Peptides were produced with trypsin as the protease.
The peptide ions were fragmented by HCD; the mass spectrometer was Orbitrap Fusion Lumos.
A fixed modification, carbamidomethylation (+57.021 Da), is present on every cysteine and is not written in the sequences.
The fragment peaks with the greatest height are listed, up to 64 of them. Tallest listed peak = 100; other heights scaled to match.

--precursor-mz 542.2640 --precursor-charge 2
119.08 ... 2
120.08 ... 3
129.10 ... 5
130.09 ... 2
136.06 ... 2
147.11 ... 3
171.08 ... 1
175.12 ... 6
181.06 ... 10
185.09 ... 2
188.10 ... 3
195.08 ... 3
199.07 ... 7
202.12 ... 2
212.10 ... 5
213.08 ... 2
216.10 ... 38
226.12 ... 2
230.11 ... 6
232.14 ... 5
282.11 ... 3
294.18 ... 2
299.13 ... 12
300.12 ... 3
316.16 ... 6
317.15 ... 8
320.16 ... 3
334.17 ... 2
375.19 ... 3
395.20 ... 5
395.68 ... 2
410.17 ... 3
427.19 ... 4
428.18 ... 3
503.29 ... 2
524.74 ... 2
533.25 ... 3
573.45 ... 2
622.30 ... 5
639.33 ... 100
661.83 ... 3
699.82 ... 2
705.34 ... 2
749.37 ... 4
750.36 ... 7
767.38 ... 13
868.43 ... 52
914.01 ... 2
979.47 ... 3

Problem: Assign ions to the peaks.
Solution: 120.08: imm(F), 175.12: y(1), 188.10: a(2), 199.07: b(2)-17, 202.12: int QT-28, 212.10: int QT-18, 216.10: b(2), 226.12: int QP, 230.11: int QT, 232.14: y(2), 299.13: b(3)-18, 300.12: b(3)-17, 317.15: b(3), 320.16: y(5)^2, 395.20: y(3), 427.19: b(4)-18, 428.18: b(4)-17, 622.30: y(5)-17, 639.33: y(5), 750.36: y(6)-17, 767.38: y(6), 868.43: y(7), 979.47: y(8)-17

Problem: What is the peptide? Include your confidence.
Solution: SQTQPFYGR
Confidence: 99%

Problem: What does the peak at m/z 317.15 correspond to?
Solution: You are looking at b(3) at m/z 317.15, which corresponds to the first 3 residues (SQT), charge 1+.

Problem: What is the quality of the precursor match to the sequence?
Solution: The theoretical value, m/z 542.2645, yields a relative error of -1.0 ppm.

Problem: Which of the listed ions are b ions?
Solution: b2 and b3.

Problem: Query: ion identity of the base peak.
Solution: m/z 639.33 corresponds to y(5), i.e. the last 5 residues (PFYGR), charge 1+.